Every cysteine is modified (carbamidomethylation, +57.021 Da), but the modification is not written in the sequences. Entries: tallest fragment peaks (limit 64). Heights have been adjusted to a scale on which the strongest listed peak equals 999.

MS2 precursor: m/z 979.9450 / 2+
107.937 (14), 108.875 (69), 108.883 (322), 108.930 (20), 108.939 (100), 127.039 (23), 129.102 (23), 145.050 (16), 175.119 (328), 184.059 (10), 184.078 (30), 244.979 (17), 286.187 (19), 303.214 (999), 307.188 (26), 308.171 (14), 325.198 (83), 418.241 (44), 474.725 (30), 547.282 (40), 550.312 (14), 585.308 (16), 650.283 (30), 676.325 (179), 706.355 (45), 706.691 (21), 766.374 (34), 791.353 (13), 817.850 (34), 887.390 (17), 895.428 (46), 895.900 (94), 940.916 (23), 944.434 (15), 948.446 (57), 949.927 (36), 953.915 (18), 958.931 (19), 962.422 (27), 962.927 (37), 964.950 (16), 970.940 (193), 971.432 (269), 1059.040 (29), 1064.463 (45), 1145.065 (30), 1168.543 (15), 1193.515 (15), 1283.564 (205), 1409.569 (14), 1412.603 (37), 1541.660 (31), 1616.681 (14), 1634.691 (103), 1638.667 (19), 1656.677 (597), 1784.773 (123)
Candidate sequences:
- APRPQSEESWDEEDKR (confidence 99%)
PTMs: none | Elemental formula: C81H123N25O32 | Calculated mass: 1957.8766 Da | Precursor mass error: -0.6 ppm | Intensity explained: 77% | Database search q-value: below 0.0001 | Protein: Secretogranin-1 (CHGB, P05060) | Residues: 372-387 | Precursor neutral mass: 1957.875 Da | Stretches of unproven order: P4-Q5, S6-E7, S9-W10
Annotation:
107.937 14 unknown
108.875 69 unknown
108.883 322 unknown
108.930 20 unknown
108.939 100 unknown
127.039 23 unknown
129.102 23 unknown
145.050 16 unknown
175.119 328 y1
184.059 10 unknown
184.078 30 unknown
244.979 17 unknown
286.187 19 y2-NH3
303.214 999 y2
307.188 26 b3-H2O
308.171 14 b3-NH3
325.198 83 b3
418.241 44 y3
474.725 30 unknown
547.282 40 y4
550.312 14 b5
585.308 16 unknown
650.283 30 unknown
676.325 179 y5
706.355 45 unknown
706.691 21 unknown
766.374 34 unknown
791.353 13 y6
817.850 34 y13++
887.390 17 y14-NH3++
895.428 46 b8
895.900 94 y14++
940.916 23 unknown
944.434 15 y15++
948.446 57 unknown
949.927 36 unknown
953.915 18 unknown
958.931 19 unknown
962.422 27 unknown
962.927 37 unknown
964.950 16 unknown
970.940 193 parent-H2O++
971.432 269 parent-NH3++
1059.040 29 unknown
1064.463 45 y8
1145.065 30 unknown
1168.543 15 b10
1193.515 15 y9
1283.564 205 b11
1409.569 14 y11
1412.603 37 b12
1541.660 31 b13
1616.681 14 y13-H2O
1634.691 103 y13
1638.667 19 b14-H2O
1656.677 597 b14
1784.773 123 b15

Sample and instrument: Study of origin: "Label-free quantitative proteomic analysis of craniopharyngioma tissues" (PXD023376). organism=Homo sapiens. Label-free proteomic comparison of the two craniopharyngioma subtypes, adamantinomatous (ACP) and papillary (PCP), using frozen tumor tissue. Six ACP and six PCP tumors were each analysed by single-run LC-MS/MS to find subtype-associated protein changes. Experimental condition: material: tumor tissue; clinical group: adamantinomatous craniopharyngioma. The protease here was trypsin. Mass spectrometer Q Exactive Plus, fragmentation HCD.